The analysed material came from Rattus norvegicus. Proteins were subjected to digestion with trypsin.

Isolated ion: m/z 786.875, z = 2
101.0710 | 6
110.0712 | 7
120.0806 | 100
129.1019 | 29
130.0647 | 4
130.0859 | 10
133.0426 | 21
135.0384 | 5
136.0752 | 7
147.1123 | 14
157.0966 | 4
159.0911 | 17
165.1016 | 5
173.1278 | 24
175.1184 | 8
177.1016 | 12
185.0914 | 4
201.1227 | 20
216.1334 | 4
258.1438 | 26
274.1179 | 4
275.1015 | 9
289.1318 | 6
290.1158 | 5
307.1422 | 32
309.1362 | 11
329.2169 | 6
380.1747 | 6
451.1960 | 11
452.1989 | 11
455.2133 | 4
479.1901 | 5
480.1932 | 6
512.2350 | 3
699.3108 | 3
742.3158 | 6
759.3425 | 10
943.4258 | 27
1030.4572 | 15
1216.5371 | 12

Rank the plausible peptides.
TVGVWSPSPPTC[Carbamidomethyl]ER
How sure: 99%

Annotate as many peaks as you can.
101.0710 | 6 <none>
110.0712 | 7 <none>
120.0806 | 100 <none>
129.1019 | 29 <none>
130.0647 | 4 <none>
130.0859 | 10 <none>
133.0426 | 21 <immonium C(cam)>
135.0384 | 5 <none>
136.0752 | 7 <none>
147.1123 | 14 <none>
157.0966 | 4 <none>
159.0911 | 17 <immonium W>
165.1016 | 5 <none>
173.1278 | 24 <a2>
175.1184 | 8 <y1>
177.1016 | 12 <none>
185.0914 | 4 <none>
201.1227 | 20 <b2>
216.1334 | 4 <none>
258.1438 | 26 <b3>
274.1179 | 4 <none>
275.1015 | 9 <none>
289.1318 | 6 <none>
290.1158 | 5 <none>
307.1422 | 32 <none>
309.1362 | 11 <none>
329.2169 | 6 <none>
380.1747 | 6 <none>
451.1960 | 11 <none>
452.1989 | 11 <none>
455.2133 | 4 <none>
479.1901 | 5 <none>
480.1932 | 6 <none>
512.2350 | 3 <none>
699.3108 | 3 <none>
742.3158 | 6 <y6-NH3>
759.3425 | 10 <y6>
943.4258 | 27 <y8>
1030.4572 | 15 <y9>
1216.5371 | 12 <y10>

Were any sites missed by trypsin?
Zero missed sites.

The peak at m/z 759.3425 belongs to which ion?
m/z: 759.3425 | Ion: y6 | Description: the last 6 residues (PPTCER), charge 1+